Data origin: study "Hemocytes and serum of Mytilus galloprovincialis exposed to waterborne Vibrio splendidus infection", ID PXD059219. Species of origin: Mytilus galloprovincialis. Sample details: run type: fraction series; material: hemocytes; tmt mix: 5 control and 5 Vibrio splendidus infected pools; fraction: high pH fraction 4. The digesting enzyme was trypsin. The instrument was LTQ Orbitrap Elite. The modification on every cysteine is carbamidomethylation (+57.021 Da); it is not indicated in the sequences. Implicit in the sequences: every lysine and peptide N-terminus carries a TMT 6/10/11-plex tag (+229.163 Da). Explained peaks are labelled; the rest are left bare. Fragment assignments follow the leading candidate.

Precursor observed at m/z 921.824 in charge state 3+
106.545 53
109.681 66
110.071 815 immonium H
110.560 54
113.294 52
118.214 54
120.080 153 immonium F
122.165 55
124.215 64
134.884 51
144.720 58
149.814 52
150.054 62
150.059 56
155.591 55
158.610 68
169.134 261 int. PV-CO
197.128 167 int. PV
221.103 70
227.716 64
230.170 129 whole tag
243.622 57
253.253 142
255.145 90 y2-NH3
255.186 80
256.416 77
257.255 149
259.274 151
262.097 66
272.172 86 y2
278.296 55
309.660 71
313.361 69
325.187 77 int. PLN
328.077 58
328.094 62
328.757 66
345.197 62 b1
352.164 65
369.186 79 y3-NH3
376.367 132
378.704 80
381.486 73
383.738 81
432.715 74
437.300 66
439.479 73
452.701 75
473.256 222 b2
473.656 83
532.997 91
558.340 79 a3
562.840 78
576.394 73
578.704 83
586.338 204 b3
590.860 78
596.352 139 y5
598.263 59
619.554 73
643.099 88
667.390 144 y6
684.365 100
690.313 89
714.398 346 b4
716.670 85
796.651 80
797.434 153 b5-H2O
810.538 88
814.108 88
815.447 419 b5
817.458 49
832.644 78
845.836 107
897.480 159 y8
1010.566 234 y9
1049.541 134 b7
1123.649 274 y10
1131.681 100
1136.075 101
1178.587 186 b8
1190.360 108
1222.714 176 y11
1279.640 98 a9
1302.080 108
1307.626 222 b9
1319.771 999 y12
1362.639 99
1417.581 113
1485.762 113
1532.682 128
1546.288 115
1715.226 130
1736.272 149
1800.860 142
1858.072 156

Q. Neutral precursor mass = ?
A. Mass (neutral) 2762.450 Da, computed as (m/z − 1.00728) × 3.

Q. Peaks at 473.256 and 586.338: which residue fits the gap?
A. The step is 113.082; leucine or isoleucine (L/I) has residue mass 113.084 and matches it.

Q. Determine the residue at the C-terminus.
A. R = arginine.

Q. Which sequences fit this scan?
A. DQLQTFSEEHPVLLTEAPLNPR 99%

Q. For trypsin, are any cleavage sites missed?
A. There are none.

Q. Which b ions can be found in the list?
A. b1, b2, b3, b4, b5, b7, b8 and b9.